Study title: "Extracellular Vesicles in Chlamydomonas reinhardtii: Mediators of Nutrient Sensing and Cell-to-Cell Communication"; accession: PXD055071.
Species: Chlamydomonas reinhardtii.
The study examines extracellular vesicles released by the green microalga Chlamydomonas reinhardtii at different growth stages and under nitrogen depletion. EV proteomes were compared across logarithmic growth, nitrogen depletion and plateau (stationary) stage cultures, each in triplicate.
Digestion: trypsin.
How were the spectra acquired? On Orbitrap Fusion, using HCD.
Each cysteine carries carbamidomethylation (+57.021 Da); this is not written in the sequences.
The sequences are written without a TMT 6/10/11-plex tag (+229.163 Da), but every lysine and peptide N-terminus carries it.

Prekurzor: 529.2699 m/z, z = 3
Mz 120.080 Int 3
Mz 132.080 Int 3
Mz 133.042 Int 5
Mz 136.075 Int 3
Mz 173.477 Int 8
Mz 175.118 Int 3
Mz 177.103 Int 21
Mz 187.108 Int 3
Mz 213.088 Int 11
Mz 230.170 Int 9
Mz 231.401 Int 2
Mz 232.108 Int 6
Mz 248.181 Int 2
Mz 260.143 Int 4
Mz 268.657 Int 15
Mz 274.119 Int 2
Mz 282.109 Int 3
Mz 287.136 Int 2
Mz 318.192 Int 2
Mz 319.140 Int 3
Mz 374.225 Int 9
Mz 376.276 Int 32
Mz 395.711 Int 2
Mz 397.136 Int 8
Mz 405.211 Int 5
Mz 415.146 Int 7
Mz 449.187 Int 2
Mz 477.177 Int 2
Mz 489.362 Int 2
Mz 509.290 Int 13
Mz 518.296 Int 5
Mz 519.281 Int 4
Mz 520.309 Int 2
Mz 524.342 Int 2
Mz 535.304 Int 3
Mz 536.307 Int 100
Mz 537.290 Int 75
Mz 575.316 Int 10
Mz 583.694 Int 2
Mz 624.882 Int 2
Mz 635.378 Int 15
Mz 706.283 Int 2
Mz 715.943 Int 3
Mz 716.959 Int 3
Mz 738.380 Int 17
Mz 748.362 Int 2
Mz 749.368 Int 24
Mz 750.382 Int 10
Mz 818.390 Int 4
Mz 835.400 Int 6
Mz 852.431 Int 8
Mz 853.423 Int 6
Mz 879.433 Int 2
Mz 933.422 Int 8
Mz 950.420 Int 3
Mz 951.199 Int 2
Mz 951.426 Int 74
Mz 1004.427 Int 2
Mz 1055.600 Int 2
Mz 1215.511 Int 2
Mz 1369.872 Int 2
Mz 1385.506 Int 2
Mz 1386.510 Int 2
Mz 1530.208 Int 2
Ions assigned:
376.276: y1 +K
536.307: y2 +C
268.657: y2^2
635.378: y3 +V
318.192: y3^2
374.225: b2 +GS
537.290: b3 +Y
749.368: b5 +PD
951.426: b7 +SD
518.296: y2-18
260.143: y2-17^2
519.281: b3-18
818.390: b6-18
933.422: b7-18
509.290: a3
213.088: int(PD)
415.146: int(PDSD)
133.042: imm. C(cam)
136.075: imm. Y
230.170: tag ion
Best candidate: GSYPDSDVCK (99%)
PTMs: only the fixed ones
Formula: C62[13C]8H110N14[15N]2O23S
Calculated mass: 1584.7860 Da
Precursor error: +1.2 ppm
Share of listed intensity explained: 70%
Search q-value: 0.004
Source protein: Uncharacterized protein (CHLRE_07g321400v5, A0A2K3DJ22)
Location: 464-473
Taxon: Chlamydomonas reinhardtii
Order not fixed by the main ion series: G1-S2, P4-D5, S6-D7